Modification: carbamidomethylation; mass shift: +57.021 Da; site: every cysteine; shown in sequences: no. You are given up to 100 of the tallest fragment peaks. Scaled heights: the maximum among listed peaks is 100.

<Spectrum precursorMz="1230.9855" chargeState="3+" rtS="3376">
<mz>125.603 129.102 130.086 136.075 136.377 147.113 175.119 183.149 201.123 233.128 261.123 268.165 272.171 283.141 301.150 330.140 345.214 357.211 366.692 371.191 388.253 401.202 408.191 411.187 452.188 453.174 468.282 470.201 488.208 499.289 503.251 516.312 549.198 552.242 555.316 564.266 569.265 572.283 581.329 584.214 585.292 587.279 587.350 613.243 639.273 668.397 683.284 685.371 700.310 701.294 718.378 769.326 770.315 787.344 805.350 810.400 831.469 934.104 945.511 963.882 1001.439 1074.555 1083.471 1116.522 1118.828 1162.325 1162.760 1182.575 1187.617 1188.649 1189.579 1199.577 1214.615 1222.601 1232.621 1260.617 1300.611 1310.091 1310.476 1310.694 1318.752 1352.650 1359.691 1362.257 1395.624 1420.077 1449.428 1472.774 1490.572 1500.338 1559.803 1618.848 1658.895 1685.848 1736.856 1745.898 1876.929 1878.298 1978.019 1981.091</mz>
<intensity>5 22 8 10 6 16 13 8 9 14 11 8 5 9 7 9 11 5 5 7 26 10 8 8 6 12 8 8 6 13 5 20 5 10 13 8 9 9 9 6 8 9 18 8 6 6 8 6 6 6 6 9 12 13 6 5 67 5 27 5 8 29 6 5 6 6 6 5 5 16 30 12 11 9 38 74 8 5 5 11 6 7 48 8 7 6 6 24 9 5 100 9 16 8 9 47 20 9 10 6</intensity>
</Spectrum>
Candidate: (ac)-ANRKLAKLYKVSNGAGTMSVSLVADENPFAQGALK [0.80]
Precursor neutral mass: 3689.935 Da
Interpreted peaks: y15 = 1559.803, y12 = 1260.617, y8 = 831.469, y13 = 1359.691, y17 = 1745.898, y11 = 1189.579, y10 = 1074.555, y9 = 945.511, y4 = 388.253, y14 = 1472.774, y1-H2O = 129.102, y5 = 516.312, y18 = 1876.929, y6 = 587.350, y1 = 147.113, y5-NH3 = 499.289, immonium Y = 136.075, int. SL = 201.123, int. VSN-H2O = 283.141, int. PFAQGA = 572.283, int. SNGA = 330.140, y1-NH3 = 130.086, int. VSN = 301.150, y24++ = 1182.575

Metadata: The sample analysed here came from Homo sapiens. The sample: clinical group: histologically normal; time: fetal; material: heart; extract: basic reversed-phase peptide fractionation; method: basic reversed-phase fractionation, LTQ Orbitrap Elite; fraction: 13. Peptide fragmentation: HCD.